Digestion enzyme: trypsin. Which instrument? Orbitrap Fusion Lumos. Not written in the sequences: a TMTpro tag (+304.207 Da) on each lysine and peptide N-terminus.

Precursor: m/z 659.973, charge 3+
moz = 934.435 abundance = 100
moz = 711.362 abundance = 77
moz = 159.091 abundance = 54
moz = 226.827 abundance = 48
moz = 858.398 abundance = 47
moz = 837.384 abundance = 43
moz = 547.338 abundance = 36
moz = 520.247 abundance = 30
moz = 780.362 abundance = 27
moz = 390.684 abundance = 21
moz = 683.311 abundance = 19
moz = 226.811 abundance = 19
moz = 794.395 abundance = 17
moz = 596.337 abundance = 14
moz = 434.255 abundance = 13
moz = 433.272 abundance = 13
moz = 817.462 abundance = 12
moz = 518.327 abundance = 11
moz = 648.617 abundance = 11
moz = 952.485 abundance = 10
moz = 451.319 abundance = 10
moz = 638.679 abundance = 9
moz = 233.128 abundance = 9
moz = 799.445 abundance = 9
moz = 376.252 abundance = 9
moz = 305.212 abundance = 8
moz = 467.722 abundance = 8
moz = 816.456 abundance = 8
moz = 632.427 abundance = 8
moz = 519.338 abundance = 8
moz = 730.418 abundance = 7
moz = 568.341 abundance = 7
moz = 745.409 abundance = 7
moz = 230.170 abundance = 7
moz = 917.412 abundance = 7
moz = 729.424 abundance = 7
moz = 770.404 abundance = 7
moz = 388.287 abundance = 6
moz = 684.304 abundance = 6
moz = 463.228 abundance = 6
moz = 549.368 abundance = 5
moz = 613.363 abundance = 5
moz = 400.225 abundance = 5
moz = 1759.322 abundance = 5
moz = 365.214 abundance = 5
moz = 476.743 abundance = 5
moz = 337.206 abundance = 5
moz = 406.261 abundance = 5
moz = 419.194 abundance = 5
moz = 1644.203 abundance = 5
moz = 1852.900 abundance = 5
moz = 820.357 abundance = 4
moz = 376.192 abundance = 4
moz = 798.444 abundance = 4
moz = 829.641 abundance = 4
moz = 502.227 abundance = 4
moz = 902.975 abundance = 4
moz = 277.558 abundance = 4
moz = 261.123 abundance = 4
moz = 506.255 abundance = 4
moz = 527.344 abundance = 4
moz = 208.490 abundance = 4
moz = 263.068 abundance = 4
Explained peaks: 376.19 y4+, 463.23 y5+ +S, 520.25 y6+ +G, 683.31 y7+ +Y, 780.36 y8+ +P, 390.68 y8++, 837.38 y9+ +G, 419.19 y9++, 934.44 y10+ +P, 467.72 y10++, 376.25 b1+ +A, 433.27 b2+ +G, 596.34 b3+ +Y, 711.36 b4+ +D, 858.40 b5+ +M(+15.99), 820.36 y9-NH3+, 917.41 y10-NH3+, 794.40 b5-CH4SO+, 568.34 a3+, 233.13 internal PY-CO, 261.12 internal PY, 263.07 internal DM(+15.99), 159.09 immonium W, 305.21 intact tag
Top hit: AGYDM(+15.99)WPGPYGSGGSR, 0.99
Elemental formula: C81[13C]7H125N21[15N]2O27S; Explained intensity: 61%; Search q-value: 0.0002; Residues whose order the peaks leave open: G13-R16